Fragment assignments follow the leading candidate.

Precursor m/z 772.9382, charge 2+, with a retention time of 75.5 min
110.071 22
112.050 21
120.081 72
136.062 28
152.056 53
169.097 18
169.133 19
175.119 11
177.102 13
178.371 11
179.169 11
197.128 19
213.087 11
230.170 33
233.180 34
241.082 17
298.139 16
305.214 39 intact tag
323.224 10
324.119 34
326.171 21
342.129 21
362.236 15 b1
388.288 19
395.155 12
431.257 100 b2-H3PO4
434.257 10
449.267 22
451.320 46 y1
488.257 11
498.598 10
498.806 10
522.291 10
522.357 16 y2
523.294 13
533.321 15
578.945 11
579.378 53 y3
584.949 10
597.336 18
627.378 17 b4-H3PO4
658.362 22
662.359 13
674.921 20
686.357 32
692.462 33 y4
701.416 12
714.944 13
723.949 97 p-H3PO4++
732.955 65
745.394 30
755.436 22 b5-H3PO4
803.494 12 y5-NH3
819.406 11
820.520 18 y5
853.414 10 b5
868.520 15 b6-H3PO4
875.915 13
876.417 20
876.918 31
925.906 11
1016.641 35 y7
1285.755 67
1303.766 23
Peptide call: (+304.21)-GS(+79.97)PVQLGAK(+304.21) [99%]
Modifications: a TMTpro tag on the N-terminus, phosphorylation on S2 and a TMTpro tag on K9
Elemental formula: C53[13C]14H116N13[15N]4O21P
Theoretical neutral mass: 1543.8620 Da
Mass error: -0.1 ppm
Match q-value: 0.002
Source protein: FYN-binding protein 1 (Fyb1, O35601)
Species: Mus musculus

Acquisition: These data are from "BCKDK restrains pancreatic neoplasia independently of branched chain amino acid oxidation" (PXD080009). Source organism: Mus musculus. The sample: material: pancreas tissue; extract: phosphopeptide enrichment (Fe-NTA). Digested with trypsin. Mass spectrometer: Orbitrap Fusion Lumos. Fragmentation method: HCD.